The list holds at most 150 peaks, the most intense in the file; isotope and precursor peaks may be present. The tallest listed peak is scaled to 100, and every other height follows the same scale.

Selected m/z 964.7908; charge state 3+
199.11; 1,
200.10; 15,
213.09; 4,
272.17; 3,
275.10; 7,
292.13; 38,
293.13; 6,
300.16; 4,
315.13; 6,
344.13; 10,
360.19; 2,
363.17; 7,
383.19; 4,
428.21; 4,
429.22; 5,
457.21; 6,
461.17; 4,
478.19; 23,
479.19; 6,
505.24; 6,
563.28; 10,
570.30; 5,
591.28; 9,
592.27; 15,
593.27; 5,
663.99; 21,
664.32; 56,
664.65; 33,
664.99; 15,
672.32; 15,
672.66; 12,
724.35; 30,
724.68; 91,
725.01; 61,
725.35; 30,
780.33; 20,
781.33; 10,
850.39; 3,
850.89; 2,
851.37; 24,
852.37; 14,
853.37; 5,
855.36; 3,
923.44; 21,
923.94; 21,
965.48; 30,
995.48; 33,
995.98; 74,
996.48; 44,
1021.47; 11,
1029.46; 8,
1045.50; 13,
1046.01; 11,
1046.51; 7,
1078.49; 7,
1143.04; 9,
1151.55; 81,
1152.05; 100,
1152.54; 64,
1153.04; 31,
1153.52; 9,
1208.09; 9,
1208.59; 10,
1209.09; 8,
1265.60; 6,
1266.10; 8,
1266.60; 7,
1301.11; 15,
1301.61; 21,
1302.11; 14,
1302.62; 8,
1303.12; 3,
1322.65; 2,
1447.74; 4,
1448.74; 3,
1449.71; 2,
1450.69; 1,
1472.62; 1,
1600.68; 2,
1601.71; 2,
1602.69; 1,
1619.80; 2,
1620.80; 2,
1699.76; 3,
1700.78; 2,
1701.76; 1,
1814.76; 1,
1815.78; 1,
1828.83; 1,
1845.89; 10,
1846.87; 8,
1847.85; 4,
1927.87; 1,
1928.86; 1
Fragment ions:
* 275.10 = b2-NH3
* 292.13 = b2
* 293.13 = b2 13C
* 300.16 = internal ADI
* 315.13 = internal QAD
* 344.13 = internal PDM
* 363.17 = b3
* 428.21 = internal QADI
* 457.21 = internal IPDM
* 461.17 = b4-NH3
* 478.19 = b4
* 479.19 = b4 13C
* 563.28 = a5
* 591.28 = b5
* 923.44 = y16++
* 923.94 = y16++ 13C
* 1029.46 = b9-H2O
* 1045.50 = y18++
* 1046.01 = y18++ 13C
* 1046.51 = y18++ 13C2
* 1143.04 = y20-NH3++
* 1151.55 = y20++
* 1152.05 = y20++ 13C
* 1152.54 = y20++ 13C2
* 1153.04 = y20++ 13C3
* 1208.09 = y21++
* 1208.59 = y21++ 13C
* 1209.09 = y21++ 13C2
* 1265.60 = y22++
* 1266.10 = y22++ 13C
* 1266.60 = y22++ 13C2
* 1301.11 = y23++
* 1301.61 = y23++ 13C
* 1302.11 = y23++ 13C2
* 1302.62 = y23++ 13C3
* 1447.74 = y12
* 1448.74 = y12 13C
* 1619.80 = y14
* 1620.80 = y14 13C
* 1845.89 = y16
Peptide call: YQADIPDMLPEGDSDEREQSKLEVK - 0.90
Monoisotopic mass: 2891.3495 Da | Mass error: +0.4 ppm | Backbone bonds with an ion: 8 of 24 | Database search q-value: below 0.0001 | Protein match: Metastasis-associated protein MTA3 (Mta3, Q3UII8) | Species: Mus musculus

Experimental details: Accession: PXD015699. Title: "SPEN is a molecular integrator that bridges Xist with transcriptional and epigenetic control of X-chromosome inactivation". The sample analysed here came from Mus musculus. Protease for the digest: trypsin. Acquisition details: instrument Q Exactive HF-X, fragmentation HCD.